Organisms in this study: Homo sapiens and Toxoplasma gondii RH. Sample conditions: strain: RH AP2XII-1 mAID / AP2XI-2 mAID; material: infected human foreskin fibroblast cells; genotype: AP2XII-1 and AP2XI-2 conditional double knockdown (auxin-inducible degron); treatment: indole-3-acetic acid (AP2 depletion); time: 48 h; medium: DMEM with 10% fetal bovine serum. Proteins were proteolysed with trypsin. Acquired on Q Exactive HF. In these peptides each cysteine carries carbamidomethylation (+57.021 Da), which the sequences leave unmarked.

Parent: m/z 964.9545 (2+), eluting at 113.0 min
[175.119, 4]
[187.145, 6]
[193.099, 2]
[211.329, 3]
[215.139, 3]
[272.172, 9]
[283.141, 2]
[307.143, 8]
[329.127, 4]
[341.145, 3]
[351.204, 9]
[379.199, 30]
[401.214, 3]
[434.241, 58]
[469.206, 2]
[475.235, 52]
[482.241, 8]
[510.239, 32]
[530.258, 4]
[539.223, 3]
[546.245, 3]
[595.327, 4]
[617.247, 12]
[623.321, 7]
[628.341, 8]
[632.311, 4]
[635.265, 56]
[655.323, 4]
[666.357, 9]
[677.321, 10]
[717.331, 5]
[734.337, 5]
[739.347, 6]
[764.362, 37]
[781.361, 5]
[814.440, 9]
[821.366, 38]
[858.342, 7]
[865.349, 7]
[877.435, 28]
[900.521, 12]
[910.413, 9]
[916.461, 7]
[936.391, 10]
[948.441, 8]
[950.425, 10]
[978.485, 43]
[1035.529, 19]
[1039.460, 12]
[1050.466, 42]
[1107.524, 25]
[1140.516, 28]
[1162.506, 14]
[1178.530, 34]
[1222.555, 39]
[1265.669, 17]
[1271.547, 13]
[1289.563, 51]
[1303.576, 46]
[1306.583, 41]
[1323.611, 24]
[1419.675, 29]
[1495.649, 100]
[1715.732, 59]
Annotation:
307.143  y2
329.127  CPA internal
351.204  a4
379.199  b4
475.235  y4
482.241  a5
510.239  b5
595.327  a6
623.321  b6
635.265  y5
734.337  y6
821.366  y7
1050.466  y9
1178.530  y10
1289.563  y11-NH3
1306.583  y11
1419.675  y12
Peptide call: [Gln->pyro-Glu]-QIGPMIQQTQSVCPACK [very strong]
Modified residues: cyclisation to pyroglutamate on the N-terminus
Formula: C80H133N23O26S3
Error: -0.5 ppm
Protein match: DnaJ domain-containing protein (BN1205_095340, A0A125YKU7)
Protein positions: 186-202
Taxon: Toxoplasma gondii
Neutral mass: 1927.894 Da
Order not shown by the fragments: Q1-P4, T9-Q10, P14-A15, C16-K17